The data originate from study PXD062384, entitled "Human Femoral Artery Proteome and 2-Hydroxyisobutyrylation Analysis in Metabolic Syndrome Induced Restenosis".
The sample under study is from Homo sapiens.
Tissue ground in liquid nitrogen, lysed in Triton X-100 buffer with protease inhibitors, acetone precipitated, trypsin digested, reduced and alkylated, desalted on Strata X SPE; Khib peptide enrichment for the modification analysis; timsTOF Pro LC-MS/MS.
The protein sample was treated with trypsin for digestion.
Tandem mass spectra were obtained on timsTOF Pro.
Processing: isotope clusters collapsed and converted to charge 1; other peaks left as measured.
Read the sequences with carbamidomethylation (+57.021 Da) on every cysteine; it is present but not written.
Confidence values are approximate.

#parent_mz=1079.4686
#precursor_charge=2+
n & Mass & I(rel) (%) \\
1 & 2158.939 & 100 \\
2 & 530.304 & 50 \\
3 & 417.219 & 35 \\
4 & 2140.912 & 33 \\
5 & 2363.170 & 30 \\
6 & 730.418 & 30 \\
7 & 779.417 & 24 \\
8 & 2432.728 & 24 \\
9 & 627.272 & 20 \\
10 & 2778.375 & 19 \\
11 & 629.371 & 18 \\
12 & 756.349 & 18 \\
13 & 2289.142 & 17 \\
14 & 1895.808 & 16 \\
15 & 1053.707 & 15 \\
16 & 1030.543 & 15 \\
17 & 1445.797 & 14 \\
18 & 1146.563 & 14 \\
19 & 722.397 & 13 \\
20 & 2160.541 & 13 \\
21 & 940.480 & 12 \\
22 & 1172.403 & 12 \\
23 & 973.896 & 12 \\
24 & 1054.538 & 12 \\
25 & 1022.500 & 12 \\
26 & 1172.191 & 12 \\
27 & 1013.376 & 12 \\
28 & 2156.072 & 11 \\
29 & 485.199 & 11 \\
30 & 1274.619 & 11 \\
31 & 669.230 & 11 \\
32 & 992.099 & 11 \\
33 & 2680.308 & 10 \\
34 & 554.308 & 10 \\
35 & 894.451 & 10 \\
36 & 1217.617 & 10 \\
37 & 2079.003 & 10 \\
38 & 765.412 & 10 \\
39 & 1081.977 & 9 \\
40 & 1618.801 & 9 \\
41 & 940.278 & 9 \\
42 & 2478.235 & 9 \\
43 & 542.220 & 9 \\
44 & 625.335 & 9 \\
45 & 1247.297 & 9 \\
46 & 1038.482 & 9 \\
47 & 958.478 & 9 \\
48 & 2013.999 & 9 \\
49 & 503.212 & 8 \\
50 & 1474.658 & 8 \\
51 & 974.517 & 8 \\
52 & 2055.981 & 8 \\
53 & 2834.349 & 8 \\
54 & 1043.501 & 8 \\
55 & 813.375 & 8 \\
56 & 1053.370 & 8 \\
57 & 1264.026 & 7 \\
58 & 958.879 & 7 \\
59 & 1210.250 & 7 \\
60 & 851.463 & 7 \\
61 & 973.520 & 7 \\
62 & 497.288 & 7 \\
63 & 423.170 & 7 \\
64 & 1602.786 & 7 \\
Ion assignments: 530.304 (y4), 417.219 (y3), 730.418 (y6), 629.371 (y5), 1895.808 (y16), 1030.543 (y9), 1013.376 (b8), 1274.619 (y11), 669.230 (b5), 974.517 (y8 M+1), 973.520 (y8), 423.170 (b3)
Top hit: VYCDMNTEN[+0.9840]GGWTVIQNR (confidence 40%); alternatively something unlisted (confidence 60%)